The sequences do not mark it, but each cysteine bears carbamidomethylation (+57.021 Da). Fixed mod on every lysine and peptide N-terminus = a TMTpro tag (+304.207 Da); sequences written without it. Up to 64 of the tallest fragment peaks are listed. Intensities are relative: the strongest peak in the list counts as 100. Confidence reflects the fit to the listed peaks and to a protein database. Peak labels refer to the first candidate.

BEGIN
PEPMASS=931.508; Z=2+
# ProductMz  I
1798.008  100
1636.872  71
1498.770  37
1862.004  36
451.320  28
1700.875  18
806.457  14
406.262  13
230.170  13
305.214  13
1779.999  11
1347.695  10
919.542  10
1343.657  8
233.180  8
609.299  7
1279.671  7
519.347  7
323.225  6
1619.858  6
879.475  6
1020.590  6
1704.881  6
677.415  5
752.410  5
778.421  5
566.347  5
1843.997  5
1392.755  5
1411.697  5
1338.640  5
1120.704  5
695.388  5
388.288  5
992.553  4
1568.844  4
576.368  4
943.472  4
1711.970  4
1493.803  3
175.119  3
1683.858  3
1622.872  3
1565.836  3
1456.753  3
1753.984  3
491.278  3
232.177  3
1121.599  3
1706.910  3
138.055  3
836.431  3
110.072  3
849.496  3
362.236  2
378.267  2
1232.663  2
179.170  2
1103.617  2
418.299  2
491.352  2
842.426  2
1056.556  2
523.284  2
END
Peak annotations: 305.214 intact tag, 378.267 a1+, 406.262 b1+, 451.320 y1+, 491.352 a2+, 519.347 b2+, 566.347 y2+, 576.368 b3+, 677.415 b4+, 695.388 y3+, 778.421 y4-CH4SO+, 806.457 b5+, 842.426 y4+, 879.475 y5-CH4SO+, 919.542 b6+, 943.472 y5+, 992.553 y6-CH4SO+, 1020.590 b7+, 1056.556 y6+, 1121.599 y7-CH4SO+, 1232.663 b9-CH4SO+, 1279.671 y9-CH4SO+, 1343.657 y9+, 1347.695 b10-CH4SO+, 1392.755 y10-CH4SO+, 1411.697 b10+, 1456.753 y10+, 1862.004 precursor+
Hits:
* TLGTELTM[Oxidation]EDK (prob. 99%)
Mods: oxidation on M8; Elemental formula: C67[13C]14H138N14[15N]4O28S; Share of listed intensity explained: 37%; Bond coverage: 10 of 10; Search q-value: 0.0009; Species: Python bivittatus; Measured neutral mass: 1861.001 Da; Cleavage: one end was not made by the enzyme

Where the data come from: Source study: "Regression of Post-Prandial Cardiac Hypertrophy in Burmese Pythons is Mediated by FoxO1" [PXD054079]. Sample organism: Python bivittatus. Sample conditions: material: heart ventricle tissue; mixed: pooled feeding timepoints (TMT multiplex). Digestion was done with trypsin. The peptides were measured on Q Exactive HF-X. Charge deconvolution was applied to those fragments whose charge was readable.